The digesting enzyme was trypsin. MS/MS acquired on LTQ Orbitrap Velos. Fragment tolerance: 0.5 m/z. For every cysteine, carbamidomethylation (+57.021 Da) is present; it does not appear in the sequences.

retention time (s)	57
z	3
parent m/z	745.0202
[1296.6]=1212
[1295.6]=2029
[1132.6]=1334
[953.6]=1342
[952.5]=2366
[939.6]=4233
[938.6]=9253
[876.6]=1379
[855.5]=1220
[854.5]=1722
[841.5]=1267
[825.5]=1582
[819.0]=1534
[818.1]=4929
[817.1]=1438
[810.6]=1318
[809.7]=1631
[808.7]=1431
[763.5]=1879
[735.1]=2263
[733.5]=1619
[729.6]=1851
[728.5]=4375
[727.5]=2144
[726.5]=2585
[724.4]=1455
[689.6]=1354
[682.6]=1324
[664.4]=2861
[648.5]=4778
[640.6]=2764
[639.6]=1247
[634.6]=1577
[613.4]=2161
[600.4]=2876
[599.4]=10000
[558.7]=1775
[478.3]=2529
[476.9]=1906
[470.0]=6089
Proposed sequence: GQYGH(ox)VVIDM(ox)YPLEPGSNPK (prob. 30%)
Precursor neutral mass: 2232.039 Da
Assigned peaks: 599.4 (y6), 728.5 (y7), 841.5 (y8), 938.6 (y9), 470.0 (y9^2), 682.6 (y12^2), 1132.6 (b10), 1295.6 (b11), 648.5 (b11^2), 818.1 (b14^2), 639.6 (b11-H2O^2), 600.4 (y6 M+1), 729.6 (y7 M+1), 939.6 (y9 M+1), 1296.6 (b11 M+1)